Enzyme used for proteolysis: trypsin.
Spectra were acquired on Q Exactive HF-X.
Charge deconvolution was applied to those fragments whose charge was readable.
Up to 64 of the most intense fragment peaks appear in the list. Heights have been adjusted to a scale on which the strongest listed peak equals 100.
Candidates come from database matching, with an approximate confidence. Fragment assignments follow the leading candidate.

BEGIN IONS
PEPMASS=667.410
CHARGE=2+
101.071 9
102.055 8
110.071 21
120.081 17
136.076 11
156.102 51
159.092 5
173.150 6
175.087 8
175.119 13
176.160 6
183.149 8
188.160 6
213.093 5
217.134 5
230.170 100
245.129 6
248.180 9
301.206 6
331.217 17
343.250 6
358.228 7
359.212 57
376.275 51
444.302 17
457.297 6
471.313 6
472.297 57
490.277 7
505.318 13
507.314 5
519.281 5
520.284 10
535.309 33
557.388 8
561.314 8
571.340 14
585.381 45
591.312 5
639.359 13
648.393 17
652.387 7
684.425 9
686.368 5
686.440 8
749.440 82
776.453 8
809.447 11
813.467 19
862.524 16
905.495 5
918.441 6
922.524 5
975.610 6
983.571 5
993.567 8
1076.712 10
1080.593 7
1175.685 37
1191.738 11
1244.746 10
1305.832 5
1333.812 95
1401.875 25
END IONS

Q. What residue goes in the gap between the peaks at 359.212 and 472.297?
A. The difference is 113.085, which corresponds to leucine or isoleucine (L/I), residue mass 113.084.

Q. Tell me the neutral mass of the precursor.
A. With 1.00728 as the proton mass, (m/z − 1.00728) × 2 = 1332.805 Da.

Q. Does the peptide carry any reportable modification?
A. Yes. The peptide carries the following: a TMT 6/10/11-plex tag on the N-terminus and a TMT 6/10/11-plex tag on K7.

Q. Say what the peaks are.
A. [(376.275, "y1 +K[TMT6plex]"), (505.318, "y2 +E"), (652.387, "y3 +F"), (749.440, "y4 +P"), (862.524, "y5 +L"), (975.610, "y6 +I"), (359.212, "b1 +[TMT6plex]-E"), (472.297, "b2 +I"), (585.381, "b3 +L"), (331.217, "a1"), (444.302, "a2"), (557.388, "a3"), (1333.812, "precursor"), (102.055, "imm(E)"), (120.081, "imm(F)"), (230.170, "cleaved tag")]

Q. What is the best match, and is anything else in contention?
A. [TMT6plex]-EILPFEK[TMT6plex]
Certainty: secure

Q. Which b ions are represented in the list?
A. b1, b2 and b3.